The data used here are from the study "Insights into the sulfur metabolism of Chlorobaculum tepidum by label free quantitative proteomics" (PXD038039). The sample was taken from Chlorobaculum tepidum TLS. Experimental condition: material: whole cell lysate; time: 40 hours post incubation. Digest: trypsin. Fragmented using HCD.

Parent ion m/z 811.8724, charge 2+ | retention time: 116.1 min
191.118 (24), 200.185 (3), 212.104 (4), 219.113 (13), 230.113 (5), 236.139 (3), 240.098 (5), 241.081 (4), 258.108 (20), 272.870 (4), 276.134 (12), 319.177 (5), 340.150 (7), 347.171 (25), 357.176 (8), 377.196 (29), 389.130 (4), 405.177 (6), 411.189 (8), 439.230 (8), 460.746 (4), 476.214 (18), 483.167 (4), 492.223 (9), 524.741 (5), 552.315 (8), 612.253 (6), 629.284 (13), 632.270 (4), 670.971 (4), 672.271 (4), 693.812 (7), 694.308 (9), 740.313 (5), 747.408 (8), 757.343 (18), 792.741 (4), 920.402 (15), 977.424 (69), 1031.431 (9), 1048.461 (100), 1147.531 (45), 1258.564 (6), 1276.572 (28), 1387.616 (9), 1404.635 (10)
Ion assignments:
* 191.118 = a2
* 219.113 = b2
* 230.113 = QE-28 internal
* 240.098 = QE-18 internal
* 258.108 = QE internal
* 276.134 = FQ internal
* 319.177 = a3
* 347.171 = b3
* 357.176 = QEV internal
* 377.196 = y3
* 405.177 = FQE internal
* 476.214 = b4
* 492.223 = y4
* 612.253 = y5-17
* 629.284 = y5
* 693.812 = y12-18^2+
* 694.308 = y12-17^2+
* 740.313 = y6-17
* 757.343 = y6
* 920.402 = y7
* 977.424 = y8
* 1031.431 = y9-17
* 1048.461 = y9
* 1147.531 = y10
* 1258.564 = y11-18
* 1276.572 = y11
* 1387.616 = y12-17
* 1404.635 = y12
Top hit: AFQEVAGYQHDMAR
P(correct): 99%
Modifications: none
Elemental formula: C70H103N21O22S
Error: -0.3 ppm
Explained intensity: 86%
Bonds covered: 10 of 13
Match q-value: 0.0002
From protein: LipD protein, putative (CT2049, Q8KAV2)
Order not shown by the fragments: A1-F2, M12-R14